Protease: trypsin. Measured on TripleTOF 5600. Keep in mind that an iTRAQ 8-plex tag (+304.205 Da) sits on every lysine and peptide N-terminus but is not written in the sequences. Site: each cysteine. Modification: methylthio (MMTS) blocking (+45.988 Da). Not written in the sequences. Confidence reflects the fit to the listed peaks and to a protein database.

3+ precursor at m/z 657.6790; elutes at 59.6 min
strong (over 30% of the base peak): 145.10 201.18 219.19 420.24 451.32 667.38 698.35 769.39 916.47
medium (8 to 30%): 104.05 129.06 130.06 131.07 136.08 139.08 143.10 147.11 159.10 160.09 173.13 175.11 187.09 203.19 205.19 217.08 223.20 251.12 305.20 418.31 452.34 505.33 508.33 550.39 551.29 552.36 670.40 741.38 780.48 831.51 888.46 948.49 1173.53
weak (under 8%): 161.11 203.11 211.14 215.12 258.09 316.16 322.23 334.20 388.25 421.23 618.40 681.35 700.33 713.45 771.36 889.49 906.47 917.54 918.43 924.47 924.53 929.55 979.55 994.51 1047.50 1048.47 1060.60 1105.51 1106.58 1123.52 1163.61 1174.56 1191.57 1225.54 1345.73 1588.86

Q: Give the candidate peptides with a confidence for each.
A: DMFAFMGSLDTK
How sure: confident, 99%
Not ruled out: nothing close

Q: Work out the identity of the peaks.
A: 104.05 = immonium M; 217.08 = internal-DT; 334.20 = y3²⁺; 420.24 = b1; 451.32 = y1; 551.29 = b2; 552.36 = y2; 667.38 = y3; 698.35 = b3; 769.39 = b4; 780.48 = y4; 888.46 = a5; 916.47 = b5; 924.53 = y6; 1047.50 = b6; 1173.53 = b8-H2O; 1191.57 = b8

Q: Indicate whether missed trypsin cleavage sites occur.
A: Zero.

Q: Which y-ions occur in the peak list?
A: y1, y2, y3, y4 and y6.

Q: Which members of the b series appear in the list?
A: b1, b2, b3, b4, b5, b6 and b8.